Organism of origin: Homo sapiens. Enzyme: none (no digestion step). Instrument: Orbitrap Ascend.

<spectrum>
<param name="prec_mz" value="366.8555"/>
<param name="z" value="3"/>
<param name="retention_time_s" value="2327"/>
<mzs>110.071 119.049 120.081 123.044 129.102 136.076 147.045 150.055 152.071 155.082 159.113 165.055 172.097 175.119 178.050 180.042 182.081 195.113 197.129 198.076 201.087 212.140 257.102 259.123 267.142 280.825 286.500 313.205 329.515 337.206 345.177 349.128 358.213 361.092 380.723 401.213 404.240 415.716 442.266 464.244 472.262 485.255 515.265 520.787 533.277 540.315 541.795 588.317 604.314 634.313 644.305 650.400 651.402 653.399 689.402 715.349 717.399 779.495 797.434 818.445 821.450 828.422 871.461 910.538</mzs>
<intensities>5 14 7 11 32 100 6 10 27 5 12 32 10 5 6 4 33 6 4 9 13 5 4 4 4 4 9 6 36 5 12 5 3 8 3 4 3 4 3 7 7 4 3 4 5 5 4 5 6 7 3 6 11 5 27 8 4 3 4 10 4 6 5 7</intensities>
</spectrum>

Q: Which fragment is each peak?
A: 136.08: imm. Y, 182.08: y1+, 212.14: b2-CH4SO+, 267.14: b4++, 404.24: b3+, 442.27: KEIA internal, 515.27: b4-H2O+, 533.28: b4+, 653.40: b6-CH4SO+, 689.40: a6+, 717.40: b6+, 828.42: b7-H2O+

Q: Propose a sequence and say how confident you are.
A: KM(+15.99)KEIAEAY (almost certain)

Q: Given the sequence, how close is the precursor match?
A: The mass error is +1.8 ppm, as the calculated m/z is 366.8548.